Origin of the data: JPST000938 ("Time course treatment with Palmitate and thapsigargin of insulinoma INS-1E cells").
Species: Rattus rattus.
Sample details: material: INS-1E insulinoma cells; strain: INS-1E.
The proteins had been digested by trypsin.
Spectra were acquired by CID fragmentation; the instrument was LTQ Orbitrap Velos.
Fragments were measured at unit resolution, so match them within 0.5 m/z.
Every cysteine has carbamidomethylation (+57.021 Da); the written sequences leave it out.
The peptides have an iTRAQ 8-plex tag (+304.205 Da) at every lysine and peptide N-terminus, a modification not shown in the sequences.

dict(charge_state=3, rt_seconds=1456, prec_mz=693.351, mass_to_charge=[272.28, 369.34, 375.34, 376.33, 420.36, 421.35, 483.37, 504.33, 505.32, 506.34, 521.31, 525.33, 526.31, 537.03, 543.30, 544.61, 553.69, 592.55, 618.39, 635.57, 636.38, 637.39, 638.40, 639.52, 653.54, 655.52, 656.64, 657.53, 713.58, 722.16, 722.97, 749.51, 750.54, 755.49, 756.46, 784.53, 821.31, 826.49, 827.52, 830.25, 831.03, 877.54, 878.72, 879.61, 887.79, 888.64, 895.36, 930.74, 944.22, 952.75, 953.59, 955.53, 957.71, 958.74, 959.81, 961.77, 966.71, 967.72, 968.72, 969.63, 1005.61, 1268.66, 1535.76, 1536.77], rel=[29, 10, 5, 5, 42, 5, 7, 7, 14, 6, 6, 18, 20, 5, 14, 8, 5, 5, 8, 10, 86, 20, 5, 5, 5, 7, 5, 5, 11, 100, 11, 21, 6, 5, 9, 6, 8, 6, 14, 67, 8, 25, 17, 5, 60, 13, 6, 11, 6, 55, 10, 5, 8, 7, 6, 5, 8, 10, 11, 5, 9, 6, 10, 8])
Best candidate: DTDLQQTQATEPRDR
Estimated confidence: 0.99
Calculated monoisotopic mass: 2077.0343 Da; Share of listed intensity explained: 63%; Bonds covered: 9 of 14
Interpreted peaks: y12++ at 722.16 | b3 at 636.38 | y14++ at 830.25 | b14++ at 952.75 | b1 at 420.36 | y4++ or y2-H2O at 272.28 | b5 at 877.54 | b4 at 749.51 | y4-NH3 at 526.31 | b3 13C at 637.39 | y4-H2O at 525.33 | b5 13C at 878.72 | y4 at 543.30 | b11 at 1535.76 | b6 at 1005.61 | y6-NH3 at 756.46 | b11 13C at 1536.77 | y7-H2O at 826.49 | b4 13C at 750.54 | b2 at 521.31 | y8-NH3 at 955.53 | b1 13C at 421.35 | b9++ at 653.54 | y6-H2O at 755.49 | y10-H2O++ at 592.55